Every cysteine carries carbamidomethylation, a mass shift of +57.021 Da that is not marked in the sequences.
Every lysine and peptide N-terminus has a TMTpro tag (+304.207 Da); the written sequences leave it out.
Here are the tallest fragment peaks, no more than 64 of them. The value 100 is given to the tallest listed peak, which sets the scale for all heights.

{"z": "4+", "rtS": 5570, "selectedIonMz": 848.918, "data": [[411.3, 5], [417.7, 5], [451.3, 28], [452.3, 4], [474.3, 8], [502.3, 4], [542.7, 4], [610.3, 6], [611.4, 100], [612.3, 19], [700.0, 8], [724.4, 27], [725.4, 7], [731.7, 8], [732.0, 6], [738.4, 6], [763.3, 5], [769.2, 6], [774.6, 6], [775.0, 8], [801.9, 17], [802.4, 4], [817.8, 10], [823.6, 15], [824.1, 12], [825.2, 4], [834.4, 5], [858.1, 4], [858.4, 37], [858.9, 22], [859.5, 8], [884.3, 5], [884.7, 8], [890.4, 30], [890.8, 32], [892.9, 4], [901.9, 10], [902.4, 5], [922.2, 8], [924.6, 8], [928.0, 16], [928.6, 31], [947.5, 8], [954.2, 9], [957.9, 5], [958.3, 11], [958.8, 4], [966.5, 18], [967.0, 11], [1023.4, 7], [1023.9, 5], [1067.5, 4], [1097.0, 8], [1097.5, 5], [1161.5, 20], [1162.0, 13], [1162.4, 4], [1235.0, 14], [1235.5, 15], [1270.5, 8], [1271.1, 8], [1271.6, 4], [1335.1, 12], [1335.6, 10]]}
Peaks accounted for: y1 (451.3) | y2 (611.4) | y3 (724.4) | y5 (924.6) | b5 (763.3) | b6 (834.4) | b7 (947.5) | b11++ (700.0) | b13++ (801.9) | b14++ (858.4) | b15++ (901.9) | b16++ (966.5) | b18++ (1097.0) | b19++ (1161.5) | b20++ (1235.5) | b21++ (1270.5) | b22++ (1335.1) | y1 isotope (452.3) | y2 isotope (612.3) | y3 isotope (725.4)
Rank 1: TSAAQAIHPGCGFLSENM[+15.9949]EFAELCK, very strong, 99%
Modified residues: oxidation on M18; Calculated mass: 3391.6496 Da; Protein match: Methylcrotonoyl-CoA carboxylase subunit alpha, mitochondrial (MCCC1, Q96RQ3); Location: 119-143; Organism: Homo sapiens; Order not shown by the fragments: T1-Q5, H8-C11, G12-F13, N17-M18

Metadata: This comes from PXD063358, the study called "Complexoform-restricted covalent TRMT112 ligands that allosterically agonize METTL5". Sample from Homo sapiens. Enzyme: trypsin. Peptide fragmentation: CID. Fragment tolerance: 0.5 m/z.